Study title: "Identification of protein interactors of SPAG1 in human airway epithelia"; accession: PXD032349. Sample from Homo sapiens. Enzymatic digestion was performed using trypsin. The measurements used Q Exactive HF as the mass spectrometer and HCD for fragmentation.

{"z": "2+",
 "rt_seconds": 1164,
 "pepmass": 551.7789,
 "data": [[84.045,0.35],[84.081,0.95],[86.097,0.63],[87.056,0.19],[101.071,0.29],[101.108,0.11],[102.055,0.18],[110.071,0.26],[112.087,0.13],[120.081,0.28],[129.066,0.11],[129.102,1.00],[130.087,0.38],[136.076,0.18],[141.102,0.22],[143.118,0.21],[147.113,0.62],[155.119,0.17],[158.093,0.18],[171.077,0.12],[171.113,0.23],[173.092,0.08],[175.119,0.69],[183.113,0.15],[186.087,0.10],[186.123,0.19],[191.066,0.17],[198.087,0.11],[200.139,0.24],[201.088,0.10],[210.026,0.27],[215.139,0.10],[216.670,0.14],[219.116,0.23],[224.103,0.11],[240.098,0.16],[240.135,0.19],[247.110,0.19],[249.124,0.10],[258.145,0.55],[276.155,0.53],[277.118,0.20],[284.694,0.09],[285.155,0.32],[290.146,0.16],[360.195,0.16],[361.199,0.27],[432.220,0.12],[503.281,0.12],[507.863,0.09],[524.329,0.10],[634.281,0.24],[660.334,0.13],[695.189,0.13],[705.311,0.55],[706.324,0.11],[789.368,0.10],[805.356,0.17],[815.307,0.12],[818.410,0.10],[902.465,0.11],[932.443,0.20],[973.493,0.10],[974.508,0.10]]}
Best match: VANIATNEDR
Reliability: 99%
Calculated mass: 1101.5415 Da
Precursor mass error: +1.6 ppm
Intensity explained: 29%
Residues whose order the peaks leave open: V1-A2, T6-E8
Fragment ions:
- E-H2O immonium, 84.045
- L/I immonium, 86.097
- N immonium, 87.056
- E immonium, 102.055
- R-NH3 immonium, 112.087
- a2, 143.118
- y1-NH3, 158.093
- b2, 171.113
- y1, 175.119
- b3, 285.155
- y2, 290.146
- y5, 634.281
- y6, 705.311
- y7, 818.410
- y8, 932.443